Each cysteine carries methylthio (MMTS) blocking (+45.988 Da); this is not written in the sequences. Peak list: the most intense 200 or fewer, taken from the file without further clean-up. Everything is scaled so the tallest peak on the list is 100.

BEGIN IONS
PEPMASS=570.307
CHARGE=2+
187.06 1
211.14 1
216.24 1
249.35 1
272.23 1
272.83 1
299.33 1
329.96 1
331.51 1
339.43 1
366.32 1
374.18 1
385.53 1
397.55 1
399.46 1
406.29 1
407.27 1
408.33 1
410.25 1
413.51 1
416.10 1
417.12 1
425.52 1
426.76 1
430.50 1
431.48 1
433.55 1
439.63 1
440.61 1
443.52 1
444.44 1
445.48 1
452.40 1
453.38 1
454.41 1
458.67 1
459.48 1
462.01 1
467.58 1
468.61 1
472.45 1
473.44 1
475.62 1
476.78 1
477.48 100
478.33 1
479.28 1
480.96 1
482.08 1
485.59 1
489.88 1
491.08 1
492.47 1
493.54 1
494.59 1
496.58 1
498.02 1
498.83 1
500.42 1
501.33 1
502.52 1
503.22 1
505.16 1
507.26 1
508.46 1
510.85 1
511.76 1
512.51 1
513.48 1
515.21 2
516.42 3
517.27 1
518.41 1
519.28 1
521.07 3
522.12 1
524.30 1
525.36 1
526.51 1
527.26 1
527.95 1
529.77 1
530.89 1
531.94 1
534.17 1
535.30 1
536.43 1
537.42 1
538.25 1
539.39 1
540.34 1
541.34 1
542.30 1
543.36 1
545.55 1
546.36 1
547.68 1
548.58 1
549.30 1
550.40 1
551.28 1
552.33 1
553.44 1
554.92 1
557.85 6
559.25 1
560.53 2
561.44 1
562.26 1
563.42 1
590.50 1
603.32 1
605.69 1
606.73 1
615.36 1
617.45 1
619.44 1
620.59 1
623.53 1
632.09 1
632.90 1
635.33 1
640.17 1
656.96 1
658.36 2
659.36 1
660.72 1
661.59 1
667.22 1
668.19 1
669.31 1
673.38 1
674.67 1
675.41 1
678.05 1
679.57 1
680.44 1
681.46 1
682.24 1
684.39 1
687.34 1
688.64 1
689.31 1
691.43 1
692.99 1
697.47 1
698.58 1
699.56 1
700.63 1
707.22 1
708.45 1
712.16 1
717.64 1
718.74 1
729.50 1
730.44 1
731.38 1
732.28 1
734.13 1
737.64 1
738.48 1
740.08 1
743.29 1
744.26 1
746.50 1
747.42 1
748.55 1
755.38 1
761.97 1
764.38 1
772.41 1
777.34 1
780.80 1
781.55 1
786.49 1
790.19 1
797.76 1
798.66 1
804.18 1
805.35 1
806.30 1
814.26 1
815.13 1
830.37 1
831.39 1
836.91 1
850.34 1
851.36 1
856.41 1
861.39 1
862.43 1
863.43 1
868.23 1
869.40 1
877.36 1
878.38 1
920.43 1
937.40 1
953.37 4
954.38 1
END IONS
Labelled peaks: 953.37 (y8) | 477.48 (y8++) | 954.38 (y8 isotope)
Match: SVPIQDDIPR (60%)
Observed mass: 1138.599 Da

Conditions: The analysed material came from Bemisia tabaci. The sample: material: whole adult insects; medium: cotton seedlings. Protease used: trypsin. Which instrument? LTQ Orbitrap Velos. Expect fragment mass errors of up to 0.5 m/z.